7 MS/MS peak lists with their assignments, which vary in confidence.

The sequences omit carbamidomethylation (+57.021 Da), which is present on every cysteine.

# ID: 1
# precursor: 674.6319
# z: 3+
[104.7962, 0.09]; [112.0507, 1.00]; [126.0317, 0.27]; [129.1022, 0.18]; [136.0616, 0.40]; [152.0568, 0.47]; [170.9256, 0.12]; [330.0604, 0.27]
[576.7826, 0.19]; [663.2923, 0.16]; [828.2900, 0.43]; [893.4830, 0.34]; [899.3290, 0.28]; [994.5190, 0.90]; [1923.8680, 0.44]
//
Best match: RSSSS(ph)ENAETSENGFVLK (15%); or RSSS(ph)SENAETSENGFVLK (15%); or RSS(ph)SSENAETSENGFVLK (15%); or RS(ph)SSSENAETSENGFVLK (15%)
Localization is not certain.
Observed mass: 2020.874 Da
Ion assignments (first sequence):
- y8, 893.48
- y9, 994.52
- b7, 828.29
- b8, 899.33
- y1-H2O, 129.10

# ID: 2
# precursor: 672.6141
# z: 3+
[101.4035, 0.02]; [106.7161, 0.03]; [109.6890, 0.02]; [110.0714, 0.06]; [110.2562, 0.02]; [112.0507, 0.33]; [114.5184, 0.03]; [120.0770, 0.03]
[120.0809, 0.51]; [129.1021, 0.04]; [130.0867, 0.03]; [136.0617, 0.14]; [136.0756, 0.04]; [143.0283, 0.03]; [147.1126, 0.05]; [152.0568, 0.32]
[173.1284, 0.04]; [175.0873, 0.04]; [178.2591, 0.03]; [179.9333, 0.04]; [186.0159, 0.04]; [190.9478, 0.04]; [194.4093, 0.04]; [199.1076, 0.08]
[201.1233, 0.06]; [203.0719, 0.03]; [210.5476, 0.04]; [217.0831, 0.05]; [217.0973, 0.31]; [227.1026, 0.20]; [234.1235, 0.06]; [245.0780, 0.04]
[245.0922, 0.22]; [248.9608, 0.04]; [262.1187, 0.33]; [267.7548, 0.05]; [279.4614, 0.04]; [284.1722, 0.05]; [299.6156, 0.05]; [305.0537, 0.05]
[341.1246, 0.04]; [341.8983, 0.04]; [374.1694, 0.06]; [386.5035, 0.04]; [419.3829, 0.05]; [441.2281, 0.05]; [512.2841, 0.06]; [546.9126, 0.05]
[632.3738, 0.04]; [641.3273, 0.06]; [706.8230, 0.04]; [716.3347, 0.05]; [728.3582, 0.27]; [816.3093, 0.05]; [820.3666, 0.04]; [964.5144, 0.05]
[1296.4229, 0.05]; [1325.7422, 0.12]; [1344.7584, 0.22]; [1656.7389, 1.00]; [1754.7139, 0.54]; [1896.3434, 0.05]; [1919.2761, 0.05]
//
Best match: FNPEFEDS(ph)ELSEVEHK (90%)
Mods: phosphorylation on S8
Calculated mass: 2014.8197 Da
Explained intensity: 57%
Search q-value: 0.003
Observed mass: 2014.820 Da
Ion assignments:
- y1, 147.11
- y2, 284.17
- y4, 512.28
- y5, 641.33
- y6, 728.36
- y14, 1754.71
- b2, 262.12
- y1-H2O, 129.10
- y1-NH3, 130.09
- y14-H3PO4, 1656.74
- b2-NH3, 245.09
- a2, 234.12
- int(LS-CO), 173.13
- int(PE-CO), 199.11
- int(LS), 201.12
- int(SE), 217.08
- int(PE), 227.10
- int(ED), 245.08
- int(PEF), 374.17
- imm. H, 110.07
- imm. F, 120.08

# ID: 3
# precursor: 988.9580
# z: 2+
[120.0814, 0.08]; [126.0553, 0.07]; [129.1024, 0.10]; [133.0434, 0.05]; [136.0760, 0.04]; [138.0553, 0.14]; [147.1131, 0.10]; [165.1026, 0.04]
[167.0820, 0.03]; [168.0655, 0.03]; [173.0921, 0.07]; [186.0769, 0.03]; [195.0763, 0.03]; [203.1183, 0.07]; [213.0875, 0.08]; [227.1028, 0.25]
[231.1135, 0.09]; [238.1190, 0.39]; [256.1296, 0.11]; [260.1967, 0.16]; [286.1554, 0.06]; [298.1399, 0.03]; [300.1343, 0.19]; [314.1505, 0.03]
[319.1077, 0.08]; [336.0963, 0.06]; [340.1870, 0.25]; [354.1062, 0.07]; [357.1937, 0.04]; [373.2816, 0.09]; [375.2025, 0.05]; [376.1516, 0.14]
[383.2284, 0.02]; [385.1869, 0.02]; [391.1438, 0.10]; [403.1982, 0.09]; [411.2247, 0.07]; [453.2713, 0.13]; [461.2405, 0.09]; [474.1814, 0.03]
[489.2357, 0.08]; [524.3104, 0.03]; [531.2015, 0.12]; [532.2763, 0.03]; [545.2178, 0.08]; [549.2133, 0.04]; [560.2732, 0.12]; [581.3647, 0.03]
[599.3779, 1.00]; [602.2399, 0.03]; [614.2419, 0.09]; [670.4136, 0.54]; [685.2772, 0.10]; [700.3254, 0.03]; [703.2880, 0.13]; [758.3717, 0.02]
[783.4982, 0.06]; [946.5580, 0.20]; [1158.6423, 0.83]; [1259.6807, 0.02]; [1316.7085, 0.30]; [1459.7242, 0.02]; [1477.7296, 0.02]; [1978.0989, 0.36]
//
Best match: ATT(ph)FCGTPDYIAPEILK (95%)
Mods: phosphorylation on T3
Calculated mass: 1975.9002 Da
Explained intensity: 66%
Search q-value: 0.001
Observed mass: 1975.901 Da
Ion assignments:
- y1, 147.11
- y2, 260.20
- y3, 373.28
- y5, 599.38
- y6, 670.41
- y7, 783.50
- y8, 946.56
- y10, 1158.64
- y11, 1259.68
- y12, 1316.71
- b2, 173.09
- b3, 354.11
- y1-H2O, 129.10
- y5-H2O, 581.36
- y13-NH3, 1459.72
- b3-H3PO4, 256.13
- b3-H2O, 336.10
- b4-H3PO4, 403.20
- int(PD), 213.09
- int(PE), 227.10
- int(APE), 298.14
- int(CGT), 319.11
- int(PEI), 340.19
- int(PDY), 376.15
- int(IAPE), 411.22
- int(PEIL), 453.27
- int(PDYI), 489.24
- int(PDYIA), 560.27
- imm. F, 120.08
- imm. C(cam), 133.04
- imm. Y, 136.08

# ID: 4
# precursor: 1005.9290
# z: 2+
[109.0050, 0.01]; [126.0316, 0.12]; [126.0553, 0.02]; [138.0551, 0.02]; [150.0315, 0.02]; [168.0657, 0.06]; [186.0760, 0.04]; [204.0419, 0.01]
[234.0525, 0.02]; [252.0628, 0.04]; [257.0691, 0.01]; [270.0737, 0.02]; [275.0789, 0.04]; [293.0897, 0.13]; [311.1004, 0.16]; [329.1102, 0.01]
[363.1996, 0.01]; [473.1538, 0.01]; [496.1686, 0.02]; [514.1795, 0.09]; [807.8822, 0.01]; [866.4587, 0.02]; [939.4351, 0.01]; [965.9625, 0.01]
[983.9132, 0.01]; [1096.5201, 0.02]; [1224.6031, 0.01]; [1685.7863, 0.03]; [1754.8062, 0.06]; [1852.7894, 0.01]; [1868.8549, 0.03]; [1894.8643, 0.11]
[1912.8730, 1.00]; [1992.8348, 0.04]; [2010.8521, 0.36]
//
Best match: TGS(ph)ATSSDKDDTTTSISTR (80%); or T(ph)GSATSSDKDDTTTSISTR (10%)
Localization is not certain.
Observed mass: 2009.843 Da
Ion assignments (first sequence):
- y3, 363.20
- y8, 866.46
- y10, 1096.52
- y11, 1224.60
- y15²⁺, 807.88
- y16, 1685.79
- y17, 1852.79
- y17-H3PO4, 1754.81
- precursor, 2010.85

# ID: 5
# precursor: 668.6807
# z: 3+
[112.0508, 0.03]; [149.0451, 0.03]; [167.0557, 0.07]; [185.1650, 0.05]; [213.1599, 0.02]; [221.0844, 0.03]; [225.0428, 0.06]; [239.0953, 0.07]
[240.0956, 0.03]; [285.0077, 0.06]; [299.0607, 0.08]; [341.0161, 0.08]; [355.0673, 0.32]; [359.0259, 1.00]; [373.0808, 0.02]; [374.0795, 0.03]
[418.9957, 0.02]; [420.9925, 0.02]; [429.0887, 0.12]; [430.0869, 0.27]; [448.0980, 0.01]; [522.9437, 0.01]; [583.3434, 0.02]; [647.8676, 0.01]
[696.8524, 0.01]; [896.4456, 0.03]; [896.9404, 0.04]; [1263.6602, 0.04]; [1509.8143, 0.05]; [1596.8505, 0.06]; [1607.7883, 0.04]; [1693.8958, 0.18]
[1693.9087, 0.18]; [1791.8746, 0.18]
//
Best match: VLPSSQEPGELRQS(ph)LRK (90%)
Mods: phosphorylation on S14
Calculated mass: 2003.0201 Da
Explained intensity: 22%
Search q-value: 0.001
Observed mass: 2003.020 Da
Ion assignments:
- y10, 1263.66
- y11²⁺, 696.85
- y13, 1607.79
- y15, 1791.87
- y15²⁺, 896.45
- b2, 213.16
- y10-H3PO4²⁺, 583.34
- y11-H3PO4²⁺, 647.87
- y13-H3PO4, 1509.81
- y14-H3PO4, 1596.85
- y15-H3PO4, 1693.90
- a2, 185.17
- y15²⁺ iso1, 896.94

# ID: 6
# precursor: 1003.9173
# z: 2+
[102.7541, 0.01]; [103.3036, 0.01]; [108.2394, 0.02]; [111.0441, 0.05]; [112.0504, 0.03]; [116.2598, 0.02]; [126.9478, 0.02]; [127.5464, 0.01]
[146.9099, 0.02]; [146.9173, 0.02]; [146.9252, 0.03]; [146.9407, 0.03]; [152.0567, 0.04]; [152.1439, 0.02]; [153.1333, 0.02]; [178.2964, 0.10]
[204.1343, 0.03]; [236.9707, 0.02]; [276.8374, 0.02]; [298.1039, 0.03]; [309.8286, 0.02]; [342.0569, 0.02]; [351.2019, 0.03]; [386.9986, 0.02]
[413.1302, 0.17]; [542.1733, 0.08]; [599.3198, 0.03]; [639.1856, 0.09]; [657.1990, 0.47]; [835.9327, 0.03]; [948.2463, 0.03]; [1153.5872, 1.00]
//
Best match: (ac)-AS(ph)DDEDVPETGAVFTFGK (90%)
Mods: acetylation on the N-terminus and phosphorylation on S2
Calculated mass: 2005.8194 Da
Explained intensity: 73%
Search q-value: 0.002
Observed mass: 2005.820 Da
Ion assignments:
- y2, 204.13
- y3, 351.20
- y5, 599.32
- y11, 1153.59
- b3-H3PO4, 298.10
- b4-H3PO4, 413.13
- b5-H3PO4, 542.17
- b6-H3PO4, 657.20

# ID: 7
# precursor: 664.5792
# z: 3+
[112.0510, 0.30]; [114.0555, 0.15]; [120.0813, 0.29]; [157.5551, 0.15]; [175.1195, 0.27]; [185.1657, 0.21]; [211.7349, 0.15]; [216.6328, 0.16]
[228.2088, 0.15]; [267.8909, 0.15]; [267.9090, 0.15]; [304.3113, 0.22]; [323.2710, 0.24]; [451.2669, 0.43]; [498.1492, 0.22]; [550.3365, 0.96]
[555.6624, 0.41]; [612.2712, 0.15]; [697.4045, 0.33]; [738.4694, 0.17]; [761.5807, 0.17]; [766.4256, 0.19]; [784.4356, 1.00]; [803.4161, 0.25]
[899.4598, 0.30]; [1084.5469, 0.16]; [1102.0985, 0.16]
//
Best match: ADS(ph)S(ph)EEEGQDSFVLYR (90%)
Mods: phosphorylation on S3 and phosphorylation on S4
Calculated mass: 1990.7235 Da
Explained intensity: 53%
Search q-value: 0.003
Observed mass: 1990.716 Da
Ion assignments:
- y1, 175.12
- y3, 451.27
- y4, 550.34
- y5, 697.40
- y6, 784.44
- y7, 899.46
- y9, 1084.55
- y6-H2O, 766.43
- imm. F, 120.08

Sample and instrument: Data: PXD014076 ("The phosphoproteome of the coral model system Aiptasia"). Source species: Exaiptasia diaphana. Protease for the digest: trypsin. Fragment m/z values are singly charged equivalents where a charge could be assigned, and as recorded otherwise.